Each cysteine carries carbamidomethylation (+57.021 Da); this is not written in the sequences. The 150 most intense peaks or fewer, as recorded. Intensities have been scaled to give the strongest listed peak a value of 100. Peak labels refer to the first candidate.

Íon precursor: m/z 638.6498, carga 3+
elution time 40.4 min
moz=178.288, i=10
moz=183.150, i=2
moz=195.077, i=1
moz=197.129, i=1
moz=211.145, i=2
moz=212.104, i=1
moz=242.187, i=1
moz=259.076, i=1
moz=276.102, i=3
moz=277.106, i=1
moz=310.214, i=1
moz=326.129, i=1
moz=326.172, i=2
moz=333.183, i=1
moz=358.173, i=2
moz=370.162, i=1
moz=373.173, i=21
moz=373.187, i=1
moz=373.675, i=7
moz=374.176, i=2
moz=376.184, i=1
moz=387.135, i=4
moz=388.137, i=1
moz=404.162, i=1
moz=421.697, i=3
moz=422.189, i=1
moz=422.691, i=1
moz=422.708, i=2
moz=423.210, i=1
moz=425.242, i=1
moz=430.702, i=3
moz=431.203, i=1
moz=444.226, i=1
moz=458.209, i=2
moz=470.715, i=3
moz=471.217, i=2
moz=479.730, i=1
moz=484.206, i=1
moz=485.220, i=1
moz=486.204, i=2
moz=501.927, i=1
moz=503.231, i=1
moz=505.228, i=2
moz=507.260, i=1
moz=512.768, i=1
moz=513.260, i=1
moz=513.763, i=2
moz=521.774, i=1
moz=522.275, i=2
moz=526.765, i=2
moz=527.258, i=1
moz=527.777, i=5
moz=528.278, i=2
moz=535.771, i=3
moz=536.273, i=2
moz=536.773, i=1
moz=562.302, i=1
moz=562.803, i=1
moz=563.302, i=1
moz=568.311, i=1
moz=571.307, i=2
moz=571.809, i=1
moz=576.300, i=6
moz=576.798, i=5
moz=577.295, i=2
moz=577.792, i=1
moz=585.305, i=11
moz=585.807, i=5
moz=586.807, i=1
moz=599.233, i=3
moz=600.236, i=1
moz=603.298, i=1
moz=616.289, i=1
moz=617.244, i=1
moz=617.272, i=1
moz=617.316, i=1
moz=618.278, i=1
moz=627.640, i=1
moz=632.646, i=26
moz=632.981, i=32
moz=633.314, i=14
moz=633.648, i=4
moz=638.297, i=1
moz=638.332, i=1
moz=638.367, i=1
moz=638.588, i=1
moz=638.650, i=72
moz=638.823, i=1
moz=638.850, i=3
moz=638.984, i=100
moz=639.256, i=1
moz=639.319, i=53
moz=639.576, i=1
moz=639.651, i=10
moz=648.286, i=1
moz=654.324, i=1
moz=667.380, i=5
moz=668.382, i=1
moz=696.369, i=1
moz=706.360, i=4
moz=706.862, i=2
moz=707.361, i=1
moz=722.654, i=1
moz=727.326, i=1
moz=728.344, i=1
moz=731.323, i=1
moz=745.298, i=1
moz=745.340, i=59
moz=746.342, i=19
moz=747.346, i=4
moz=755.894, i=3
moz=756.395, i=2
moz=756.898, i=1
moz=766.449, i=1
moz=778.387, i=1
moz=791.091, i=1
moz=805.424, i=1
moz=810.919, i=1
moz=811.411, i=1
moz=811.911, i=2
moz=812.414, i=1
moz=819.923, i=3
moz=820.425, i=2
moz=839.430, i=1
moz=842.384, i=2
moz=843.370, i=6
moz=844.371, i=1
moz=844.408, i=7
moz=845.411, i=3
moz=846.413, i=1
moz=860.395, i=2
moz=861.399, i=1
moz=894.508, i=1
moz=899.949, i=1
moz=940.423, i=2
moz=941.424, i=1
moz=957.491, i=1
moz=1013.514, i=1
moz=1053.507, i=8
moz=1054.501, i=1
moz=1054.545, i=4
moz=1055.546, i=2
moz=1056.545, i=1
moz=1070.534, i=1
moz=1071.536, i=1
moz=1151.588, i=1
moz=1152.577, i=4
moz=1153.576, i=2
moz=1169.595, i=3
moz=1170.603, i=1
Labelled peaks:
376.18 → y3
505.23 → y4
648.29 → y5
745.34 → y6
373.17 → y6^2
844.41 → y7
422.71 → y7^2
957.49 → y8
1054.55 → y9
527.78 → y9^2
706.36 → y13^2
755.89 → y14^2
819.92 → y15^2
276.10 → b2
404.16 → b3
503.23 → b4
617.27 → b6
373.19 → b7^2
860.40 → b8
430.70 → b8^2
1070.53 → b10
535.77 → b10^2
1169.60 → b11
585.31 → b11^2
358.17 → y3-18
727.33 → y6-18
810.92 → y15-18^2
811.41 → y15-17^2
212.10 → b2-64
259.08 → b2-17
387.14 → b3-17
485.22 → b4-18
486.20 → b4-17
728.34 → b7-17
842.38 → b8-18
843.37 → b8-17
421.70 → b8-18^2
422.19 → b8-17^2
940.42 → b9-17
470.72 → b9-17^2
1053.51 → b10-17
526.77 → b10-18^2
527.26 → b10-17^2
1151.59 → b11-18
1152.58 → b11-17
576.30 → b11-18^2
617.32 → precursor-64^3
632.65 → precursor-18^3
638.65 → precursor^3
183.15 → int. PL-28
197.13 → int. VP
211.15 → int. PL
310.21 → int. PLV
326.17 → int. DPL
370.16 → int. PE(+14.02)E
425.24 → int. DPLV
484.21 → int. PE(+14.02)EN
599.23 → int. PE(+14.02)END
277.11 → b2+i
373.68 → y6^2+i
374.18 → y6^2+2i
388.14 → b3-17+i
423.21 → y7^2+i
431.20 → b8^2+i
471.22 → b9-17^2+i
528.28 → y9^2+i
536.27 → b10^2+i
536.77 → b10^2+2i
576.80 → b11-18^2+i
577.30 → b11-18^2+2i
577.79 → b11-18^2+3i
585.81 → b11^2+i
600.24 → int. PE(+14.02)END+i
632.98 → precursor-18^3+i
633.31 → precursor-18^3+2i
633.65 → precursor-18^3+3i
638.98 → precursor^3+i
639.32 → precursor^3+2i
639.65 → precursor^3+3i
706.86 → y13^2+i
707.36 → y13^2+2i
746.34 → y6+i
747.35 → y6+2i
756.40 → y14^2+i
756.90 → y14^2+2i
811.91 → y15-17^2+i
812.41 → y15-17^2+2i
820.43 → y15^2+i
844.37 → b8-17+i
845.41 → y7+i
846.41 → y7+2i
861.40 → b8+i
941.42 → b9-17+i
1054.50 → b10-17+i
1055.55 → y9+i
1056.55 → y9+2i
1071.54 → b10+i
1153.58 → b11-17+i
1170.60 → b11+i
Candidate sequences:
1. QM(+15.99)QVGGKDPLVPE(+14.02)ENDK: medium, 80%
2. QM(+15.99)QVGGKDPLVPEE(+14.02)NDK: very low, 5%
The doubt is over which residue is modified.
Protein match: DNA-directed RNA polymerase subunit omega (rpoZ, P0A802) | Position in protein: 29-45 | Organism: Escherichia coli | Precursor neutral mass: 1912.928 Da

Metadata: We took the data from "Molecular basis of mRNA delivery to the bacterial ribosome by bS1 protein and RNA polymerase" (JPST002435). The sample was obtained from Escherichia coli. Digestion protease: trypsin. Fragmentation by HCD; spectra measured on Orbitrap Fusion Lumos.